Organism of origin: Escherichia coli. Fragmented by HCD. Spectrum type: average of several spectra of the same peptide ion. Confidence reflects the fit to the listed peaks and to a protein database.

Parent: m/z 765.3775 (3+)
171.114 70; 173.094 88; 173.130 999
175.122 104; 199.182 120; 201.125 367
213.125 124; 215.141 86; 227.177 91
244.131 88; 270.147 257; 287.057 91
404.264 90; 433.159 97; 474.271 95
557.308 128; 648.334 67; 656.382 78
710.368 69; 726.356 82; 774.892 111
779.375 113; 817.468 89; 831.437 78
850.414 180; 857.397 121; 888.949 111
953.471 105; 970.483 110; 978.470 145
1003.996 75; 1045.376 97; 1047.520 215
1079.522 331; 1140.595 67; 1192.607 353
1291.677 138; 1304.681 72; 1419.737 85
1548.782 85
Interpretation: SLSTEDIEQVLTQAMEDKTR [0.99]
Formula: C94H160N26O38S; Calculated mass: 2293.1108 Da; Intensity explained: 76%; Bonds covered: 16 of 19; Protein's organism: Escherichia coli; Residues the ladder does not order: S1-L2, E16-D17, K18-T19
Assigned peaks:
a2 173.130
y1 175.122
b2 201.125
int(LT) 215.141
int(DK) 244.131
b3-H2O 270.147
y3 404.264
int(STED) 433.159
y5 648.334
y12++ 710.368
y13++ 774.892
y6 779.375
y14++ 831.437
y7 850.414
b8-H2O 857.397
y15++ 888.949
y16++ 953.471
y8 978.470
y17++ 1003.996
y18++ 1047.520
y9 1079.522
y10 1192.607
y11 1291.677
y12 1419.737
y13 1548.782